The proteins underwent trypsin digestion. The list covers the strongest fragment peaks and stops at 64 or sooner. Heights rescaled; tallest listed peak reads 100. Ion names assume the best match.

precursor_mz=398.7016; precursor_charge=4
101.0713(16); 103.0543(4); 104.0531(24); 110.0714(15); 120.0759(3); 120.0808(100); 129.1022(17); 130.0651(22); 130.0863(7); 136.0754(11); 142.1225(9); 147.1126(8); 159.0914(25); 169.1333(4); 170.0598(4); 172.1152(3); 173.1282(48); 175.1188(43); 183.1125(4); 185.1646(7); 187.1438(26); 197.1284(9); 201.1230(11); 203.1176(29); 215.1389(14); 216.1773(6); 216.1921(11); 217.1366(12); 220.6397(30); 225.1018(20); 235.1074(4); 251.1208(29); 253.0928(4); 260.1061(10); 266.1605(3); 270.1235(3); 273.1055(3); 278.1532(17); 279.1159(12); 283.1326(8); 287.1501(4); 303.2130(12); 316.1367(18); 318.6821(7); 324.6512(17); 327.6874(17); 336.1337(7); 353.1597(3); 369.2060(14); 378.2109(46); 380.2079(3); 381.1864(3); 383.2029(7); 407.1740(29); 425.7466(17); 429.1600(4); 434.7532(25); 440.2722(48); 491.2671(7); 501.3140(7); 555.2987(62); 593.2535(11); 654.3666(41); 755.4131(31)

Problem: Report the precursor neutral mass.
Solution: 1590.777 Da, obtained as 4 × (m/z − 1.00728).

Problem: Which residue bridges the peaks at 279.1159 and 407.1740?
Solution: A residue mass of 128.0586, that of glutamine (Q), matches the observed gap of 128.0581.

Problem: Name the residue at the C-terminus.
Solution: Arginine (R)

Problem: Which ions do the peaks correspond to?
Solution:
mz,ion
175.1188,y1
303.2130,y2
440.2722,y3
220.6397,y3 2+
555.2987,y4
278.1532,y4 2+
654.3666,y5
327.6874,y5 2+
755.4131,y6
378.2109,y6 2+
434.7532,y7 2+
279.1159,b2
407.1740,b3
593.2535,b4
318.6821,y5-H2O 2+
369.2060,y6-H2O 2+
425.7466,y7-H2O 2+
491.2671,y8-H2O 2+
251.1208,a2
173.1282,int. TV-CO
183.1125,int. TV-H2O
187.1438,int. LT-CO
197.1284,int. LT-H2O
201.1230,int. TV
215.1389,int. LT
253.0928,int. DH
260.1061,int. MQ
266.1605,int. HK
381.1864,int. DHK
101.0713,Q immonium
104.0531,M immonium
110.0714,H immonium
120.0808,F immonium
159.0914,W immonium

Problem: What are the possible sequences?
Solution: FMQWMLTVDHKR (99%)

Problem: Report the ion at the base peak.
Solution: m/z 120.0808 is F immonium: the immonium ion of phenylalanine.

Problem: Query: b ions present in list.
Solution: b2, b3 and b4.

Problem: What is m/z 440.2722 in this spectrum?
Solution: Identity of m/z 440.2722: y3 - the last 3 residues (HKR), charge 1+.